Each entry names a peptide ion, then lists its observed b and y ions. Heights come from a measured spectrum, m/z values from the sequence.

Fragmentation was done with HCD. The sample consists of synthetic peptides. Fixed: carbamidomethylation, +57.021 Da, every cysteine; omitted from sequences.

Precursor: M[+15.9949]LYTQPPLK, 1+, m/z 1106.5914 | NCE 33
260.197 10 y2
261.127 80 b2
357.250 110 y3
424.190 100 b3
454.302 999 y4
525.238 20 b4
582.361 20 y5
653.296 20 b5
683.409 40 y6
846.472 30 y7
959.556 10 y8

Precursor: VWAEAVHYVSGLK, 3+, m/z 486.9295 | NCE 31
147.113 300 y1
260.197 60 y2
286.155 210 b2
317.218 50 y3
402.224 310 y7(2+)
404.250 110 y4
451.758 130 y8(2+)
503.319 120 y5
551.798 210 y10(2+)
587.317 999 y11(2+)
666.382 350 y6
680.356 340 y12(2+)
803.441 509 y7
902.509 170 y8
956.462 30 b8
973.547 190 y9
1102.589 110 y10
1173.626 60 y11

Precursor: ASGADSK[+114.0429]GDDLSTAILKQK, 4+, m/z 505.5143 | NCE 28
147.113 90 y1
159.076 440 b2
216.098 70 b3
275.171 70 y2
287.135 60 b4
315.221 50 y5(2+)
350.739 70 y6(2+)
401.263 120 y7(2+)
402.162 50 b5
403.266 150 y3
444.779 290 y8(2+)
489.194 20 b6
510.954 60 y13(3+)
516.350 270 y4
539.965 250 y14(3+)
558.835 200 y10(2+)
578.307 220 y15(3+)
601.986 380 y16(3+)
616.348 130 y11(2+)
620.994 959 y17(3+)
629.434 270 y5
644.859 999 y12(2+)
650.004 879 y18(3+)
660.289 60 b13(2+)
700.472 240 y6
765.928 140 y13(2+)
801.519 200 y7
809.444 200 y14(2+)
866.957 200 y15(2+)
888.551 200 y8
902.476 30 y16(2+)

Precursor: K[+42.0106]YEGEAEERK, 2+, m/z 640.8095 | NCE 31
147.113 20 y1
303.214 80 y2
334.176 370 b2
432.257 130 y3
463.219 240 b3
474.225 50 y8(2+)
520.240 20 b4
555.757 80 y9(2+)
561.299 90 y4
567.757 30 b9(2+)
632.336 260 y5
649.283 30 b5
720.320 10 b6
761.379 90 y6
818.400 619 y7
849.362 10 b7
947.443 999 y8
1110.506 360 y9
1134.506 20 b9

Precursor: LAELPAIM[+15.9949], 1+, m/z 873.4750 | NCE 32
166.053 100 y1
185.128 140 b2
279.137 290 y2
314.171 300 b3
350.174 50 y3
427.255 70 b4
447.227 999 y4
524.308 30 b5
560.311 70 y5
595.345 110 b6
708.429 20 b7

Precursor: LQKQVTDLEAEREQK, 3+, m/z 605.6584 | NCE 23
147.113 33 y1
242.150 366 b2
275.171 67 y2
498.303 33 b4
501.764 166 y8(2+)
609.802 100 y10(2+)
659.336 133 y11(2+)
723.365 366 y12(2+)
760.395 33 y6
770.902 133 b13(2+)
787.413 999 y13(2+)
813.446 67 b7
834.931 67 b14(2+)
851.442 33 y14(2+)

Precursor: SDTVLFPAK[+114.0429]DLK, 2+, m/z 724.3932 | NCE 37
147.113 40 y1
203.066 240 b2
260.197 90 y2
304.114 460 b3
375.224 40 y3
393.229 40 y6(2+)
403.182 150 b4
516.266 40 b5
617.362 180 y4
688.399 110 y5
785.452 999 y6
932.520 450 y7
1045.604 250 y8
1144.672 40 y9

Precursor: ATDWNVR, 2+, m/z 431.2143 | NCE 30
173.092 160 b2
175.119 110 y1
274.187 70 y2
287.658 20 y4(2+)
288.119 20 b3
388.230 260 y3
395.696 20 y6(2+)
574.310 709 y4
689.337 999 y5
790.384 130 y6

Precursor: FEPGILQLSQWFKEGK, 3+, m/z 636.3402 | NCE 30
147.113 20 y1
204.134 90 y2
277.118 310 b2
333.177 70 y3
397.713 20 y6(2+)
461.272 70 y4
505.259 40 y8(2+)
561.801 30 y9(2+)
608.340 90 y5
625.830 50 y10(2+)
682.372 130 y11(2+)
738.914 40 y12(2+)
767.425 160 y13(2+)
794.420 100 y6
815.951 999 y14(2+)
922.478 40 y7
1009.510 130 y8
1122.594 90 y9
1250.653 50 y10
1363.737 30 y11